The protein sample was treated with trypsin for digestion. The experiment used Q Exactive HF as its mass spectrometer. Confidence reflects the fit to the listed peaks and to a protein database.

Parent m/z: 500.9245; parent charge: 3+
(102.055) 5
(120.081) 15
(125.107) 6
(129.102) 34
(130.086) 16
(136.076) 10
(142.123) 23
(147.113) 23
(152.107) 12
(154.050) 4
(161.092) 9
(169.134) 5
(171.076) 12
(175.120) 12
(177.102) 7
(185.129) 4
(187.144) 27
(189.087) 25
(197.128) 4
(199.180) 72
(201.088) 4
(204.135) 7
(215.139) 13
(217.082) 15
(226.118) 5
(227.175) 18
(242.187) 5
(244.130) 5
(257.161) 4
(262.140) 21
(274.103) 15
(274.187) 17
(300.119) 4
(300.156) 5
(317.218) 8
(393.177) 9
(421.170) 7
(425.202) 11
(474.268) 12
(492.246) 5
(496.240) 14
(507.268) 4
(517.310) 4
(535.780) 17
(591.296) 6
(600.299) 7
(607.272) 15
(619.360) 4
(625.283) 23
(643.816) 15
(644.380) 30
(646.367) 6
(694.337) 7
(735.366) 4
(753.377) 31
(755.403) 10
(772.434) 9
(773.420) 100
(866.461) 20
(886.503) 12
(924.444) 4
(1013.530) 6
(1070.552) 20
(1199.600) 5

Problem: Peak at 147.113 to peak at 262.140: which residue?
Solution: Difference 115.027, in line with aspartate (D) (residue mass 115.027).

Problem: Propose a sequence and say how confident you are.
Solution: LTSEGFIKEAYDK (confident)

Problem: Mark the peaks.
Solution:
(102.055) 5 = imm. E
(120.081) 15 = imm. F
(125.107) 6 = ?
(129.102) 34 = y1-H2O
(130.086) 16 = y1-NH3
(136.076) 10 = imm. Y
(142.123) 23 = ?
(147.113) 23 = y1
(152.107) 12 = ?
(154.050) 4 = ?
(161.092) 9 = ?
(169.134) 5 = ?
(171.076) 12 = ?
(175.120) 12 = ?
(177.102) 7 = ?
(185.129) 4 = ?
(187.144) 27 = a2
(189.087) 25 = ?
(197.128) 4 = b2-H2O
(199.180) 72 = ?
(201.088) 4 = ?
(204.135) 7 = ?
(215.139) 13 = b2
(217.082) 15 = ?
(226.118) 5 = ?
(227.175) 18 = ?
(242.187) 5 = ?
(244.130) 5 = y2-H2O
(257.161) 4 = ?
(262.140) 21 = y2
(274.103) 15 = internal SEG
(274.187) 17 = ?
(300.119) 4 = ?
(300.156) 5 = ?
(317.218) 8 = ?
(393.177) 9 = ?
(421.170) 7 = internal SEGF
(425.202) 11 = y3
(474.268) 12 = ?
(492.246) 5 = internal KEAY
(496.240) 14 = y4
(507.268) 4 = y8++
(517.310) 4 = ?
(535.780) 17 = y9++
(591.296) 6 = y10-H2O++
(600.299) 7 = y10++
(607.272) 15 = y5-H2O
(619.360) 4 = ?
(625.283) 23 = y5
(643.816) 15 = y11++
(644.380) 30 = ?
(646.367) 6 = ?
(694.337) 7 = y12++
(735.366) 4 = y6-H2O
(753.377) 31 = y6
(755.403) 10 = ?
(772.434) 9 = ?
(773.420) 100 = ?
(866.461) 20 = y7
(886.503) 12 = ?
(924.444) 4 = ?
(1013.530) 6 = y8
(1070.552) 20 = y9
(1199.600) 5 = y10

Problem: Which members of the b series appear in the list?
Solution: b2.

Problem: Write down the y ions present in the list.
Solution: y1, y2, y3, y4, y5, y6, y7, y8, y9, y10, y11 and y12.

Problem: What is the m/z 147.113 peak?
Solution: m/z 147.113 is identified as y1, representing the last residue (K), charge 1+.

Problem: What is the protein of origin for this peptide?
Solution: ABC transporter, substrate-binding protein, family 3 (HCCG_01726, A0ABN0BE91), residues 256 to 268; it is shared, with other genes numbering 1.